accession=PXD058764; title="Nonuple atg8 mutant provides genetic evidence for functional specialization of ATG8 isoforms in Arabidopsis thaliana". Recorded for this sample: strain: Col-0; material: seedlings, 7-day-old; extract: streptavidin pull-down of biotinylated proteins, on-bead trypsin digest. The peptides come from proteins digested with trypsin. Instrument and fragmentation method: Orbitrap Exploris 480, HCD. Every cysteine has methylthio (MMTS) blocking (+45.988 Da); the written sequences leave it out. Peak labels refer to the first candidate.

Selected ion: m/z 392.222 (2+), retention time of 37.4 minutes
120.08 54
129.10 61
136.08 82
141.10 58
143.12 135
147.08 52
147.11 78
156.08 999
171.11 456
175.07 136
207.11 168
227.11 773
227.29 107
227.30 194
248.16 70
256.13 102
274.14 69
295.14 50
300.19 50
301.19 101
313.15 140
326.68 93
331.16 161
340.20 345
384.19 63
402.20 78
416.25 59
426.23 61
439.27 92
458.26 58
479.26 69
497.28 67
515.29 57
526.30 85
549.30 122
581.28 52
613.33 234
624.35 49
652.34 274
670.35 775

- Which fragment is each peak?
  a2+ at 143.12; int SS-CO at 147.08; y1+ at 156.08; b2+ at 171.11; int SS at 175.07; y2+ at 227.11; int SSV-H2O at 256.13; int SSV at 274.14; int SVI at 300.19; y7-H2O++ at 326.68; int GSSV at 331.16; y3+ at 340.20; b5-H2O+ at 426.23; y4+ at 439.27; y5+ at 526.30; y6+ at 613.33; y7-H2O+ at 652.34; y7+ at 670.35

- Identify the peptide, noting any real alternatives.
  #1 IGSSVIAH | 99%

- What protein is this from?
  Acetyl-CoA carboxylase 1 (ACC1, Q38970), residues 1679 to 1686; number of other genes with the same peptide: 8.